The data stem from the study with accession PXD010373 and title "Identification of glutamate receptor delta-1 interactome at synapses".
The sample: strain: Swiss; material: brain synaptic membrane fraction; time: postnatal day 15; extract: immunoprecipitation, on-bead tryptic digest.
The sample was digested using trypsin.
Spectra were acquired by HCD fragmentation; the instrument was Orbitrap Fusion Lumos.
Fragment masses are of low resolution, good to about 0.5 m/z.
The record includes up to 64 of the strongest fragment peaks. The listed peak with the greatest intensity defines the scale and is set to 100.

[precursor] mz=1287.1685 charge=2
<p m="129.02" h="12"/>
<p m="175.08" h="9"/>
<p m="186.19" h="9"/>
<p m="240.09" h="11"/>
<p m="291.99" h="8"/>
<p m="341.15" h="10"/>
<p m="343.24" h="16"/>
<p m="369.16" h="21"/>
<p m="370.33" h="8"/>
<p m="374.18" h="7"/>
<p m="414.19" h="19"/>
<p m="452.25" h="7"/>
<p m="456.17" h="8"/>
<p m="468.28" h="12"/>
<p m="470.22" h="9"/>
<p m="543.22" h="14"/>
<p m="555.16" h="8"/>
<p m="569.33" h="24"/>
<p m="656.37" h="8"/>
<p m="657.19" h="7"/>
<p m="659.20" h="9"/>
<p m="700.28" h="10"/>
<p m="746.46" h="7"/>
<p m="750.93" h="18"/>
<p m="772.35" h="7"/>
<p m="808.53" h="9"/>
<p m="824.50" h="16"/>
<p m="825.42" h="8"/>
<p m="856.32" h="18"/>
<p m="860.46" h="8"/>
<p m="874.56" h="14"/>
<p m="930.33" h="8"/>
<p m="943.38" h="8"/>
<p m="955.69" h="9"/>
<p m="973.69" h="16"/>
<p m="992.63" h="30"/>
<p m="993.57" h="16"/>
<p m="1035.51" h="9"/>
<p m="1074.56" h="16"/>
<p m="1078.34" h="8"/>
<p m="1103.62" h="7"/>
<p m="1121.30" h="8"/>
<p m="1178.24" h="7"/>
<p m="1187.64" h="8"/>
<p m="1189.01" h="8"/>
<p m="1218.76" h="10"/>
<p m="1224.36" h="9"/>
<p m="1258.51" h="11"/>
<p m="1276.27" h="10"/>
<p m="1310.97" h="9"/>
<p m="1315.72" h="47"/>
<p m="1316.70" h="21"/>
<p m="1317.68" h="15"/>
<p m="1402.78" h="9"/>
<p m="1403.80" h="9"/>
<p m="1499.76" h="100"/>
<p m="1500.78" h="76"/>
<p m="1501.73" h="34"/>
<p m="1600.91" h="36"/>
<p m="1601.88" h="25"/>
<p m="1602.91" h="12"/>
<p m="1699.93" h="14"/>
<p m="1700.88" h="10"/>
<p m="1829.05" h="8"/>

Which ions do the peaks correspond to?
175.08 is y1; 343.24 is y3; 414.19 is y4; 543.22 is y5; 824.50 is y8; 992.63 is y10; 1218.76 is y12; 1315.72 is y13; 1402.78 is y14; 1499.76 is y15; 1600.91 is y16; 1699.93 is y17; 1829.05 is y18; 1078.34 is y22++; 874.56 is b9; 973.69 is b10; 1074.56 is b11; 1103.62 is y11-H2O; 856.32 is b9-H2O; 656.37 is y6 or b7-H2O; 825.42 is y8 13C; 993.57 is y10 13C; 1316.70 is y13 13C; 1403.80 is y14 13C; 1500.78 is y15 13C; 1601.88 is y16 13C; 1700.88 is y17 13C

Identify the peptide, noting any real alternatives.
LFGTSPAAEVTPSPPEPAPALEAPAR (confident)